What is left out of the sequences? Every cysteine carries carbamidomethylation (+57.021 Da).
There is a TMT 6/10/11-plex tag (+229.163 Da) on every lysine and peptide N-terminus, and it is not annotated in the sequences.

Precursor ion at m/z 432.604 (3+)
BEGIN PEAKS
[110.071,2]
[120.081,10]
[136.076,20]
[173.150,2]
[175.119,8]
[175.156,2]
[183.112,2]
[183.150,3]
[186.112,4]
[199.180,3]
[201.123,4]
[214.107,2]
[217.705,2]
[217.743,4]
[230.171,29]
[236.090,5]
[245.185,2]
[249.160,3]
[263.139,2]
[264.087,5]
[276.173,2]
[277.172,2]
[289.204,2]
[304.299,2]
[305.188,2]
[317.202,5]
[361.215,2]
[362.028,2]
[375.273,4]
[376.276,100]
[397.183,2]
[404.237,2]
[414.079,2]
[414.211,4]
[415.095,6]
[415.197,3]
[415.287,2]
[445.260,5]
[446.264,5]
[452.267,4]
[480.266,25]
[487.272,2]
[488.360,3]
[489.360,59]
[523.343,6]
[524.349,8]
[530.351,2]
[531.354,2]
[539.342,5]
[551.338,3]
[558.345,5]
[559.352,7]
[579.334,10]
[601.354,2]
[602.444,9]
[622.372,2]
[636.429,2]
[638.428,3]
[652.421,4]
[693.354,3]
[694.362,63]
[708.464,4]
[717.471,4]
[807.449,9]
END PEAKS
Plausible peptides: {"SYVDLLK": "99%"}
Theoretical neutral mass: 1294.7902 Da; Explained intensity: 68%; Backbone bonds with an ion: 6 of 6; Protein match: N(alpha)-acetyltransferase 15, NatA auxiliary subunit (Naa15, D3ZD89); Position in protein: 537-543; Observed mass: 1294.790 Da
What each peak is:
Y immonium 136.076
whole tag 230.171
y2++ 245.185
internal YV 263.139
a1 289.204
b1 317.202
y1 376.276
a2 452.267
b2 480.266
y2 489.360
a3 551.338
b3 579.334
y3 602.444
b4 694.362
y4 717.471
b5 807.449

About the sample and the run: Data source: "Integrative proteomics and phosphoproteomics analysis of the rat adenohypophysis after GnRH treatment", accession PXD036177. organism=Rattus norvegicus. Sample conditions: material: adenohypophysis; multiplexed conditions: negative control and GnRH (gonadorelin) treated. Proteins were cut into peptides with trypsin. MS instrument: Q Exactive HF | fragmentation: HCD.